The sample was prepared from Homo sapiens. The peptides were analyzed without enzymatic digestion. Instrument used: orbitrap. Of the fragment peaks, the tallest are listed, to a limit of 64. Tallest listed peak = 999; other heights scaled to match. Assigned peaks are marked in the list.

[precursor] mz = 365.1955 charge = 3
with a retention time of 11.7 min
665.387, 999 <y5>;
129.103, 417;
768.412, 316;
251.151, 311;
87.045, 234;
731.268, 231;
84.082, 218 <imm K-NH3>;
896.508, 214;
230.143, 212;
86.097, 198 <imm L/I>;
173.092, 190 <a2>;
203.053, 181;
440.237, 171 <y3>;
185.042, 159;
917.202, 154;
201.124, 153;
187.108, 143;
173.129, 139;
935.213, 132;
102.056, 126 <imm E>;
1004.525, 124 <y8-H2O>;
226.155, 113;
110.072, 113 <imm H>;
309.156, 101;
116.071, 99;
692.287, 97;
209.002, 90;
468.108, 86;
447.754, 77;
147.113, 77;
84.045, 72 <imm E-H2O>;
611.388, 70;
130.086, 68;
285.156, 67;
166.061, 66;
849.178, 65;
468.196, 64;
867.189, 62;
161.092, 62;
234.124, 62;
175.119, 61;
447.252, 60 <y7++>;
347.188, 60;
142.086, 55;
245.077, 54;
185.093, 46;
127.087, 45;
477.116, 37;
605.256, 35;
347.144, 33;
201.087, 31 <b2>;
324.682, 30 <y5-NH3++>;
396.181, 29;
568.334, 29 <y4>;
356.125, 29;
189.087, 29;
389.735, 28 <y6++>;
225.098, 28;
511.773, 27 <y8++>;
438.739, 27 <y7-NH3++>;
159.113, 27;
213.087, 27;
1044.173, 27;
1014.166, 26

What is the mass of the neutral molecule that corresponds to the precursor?
Applying (m/z − 1.00728) × 3 yields 1092.565 Da.

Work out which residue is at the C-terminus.
The residue is glutamine (Q).

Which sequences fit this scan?
AEDIPKHRQ
Probability: 0.99
Alternatives: none in contention

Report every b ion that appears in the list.
b2.

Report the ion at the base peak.
You are looking at y5 at m/z 665.387, which corresponds to the last 5 residues (PKHRQ), charge 1+.

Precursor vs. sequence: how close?
Expected m/z 365.1965; deviation -2.7 ppm.

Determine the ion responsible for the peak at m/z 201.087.
That peak, m/z 201.087, is b2: the first 2 residues (AE), charge 1+.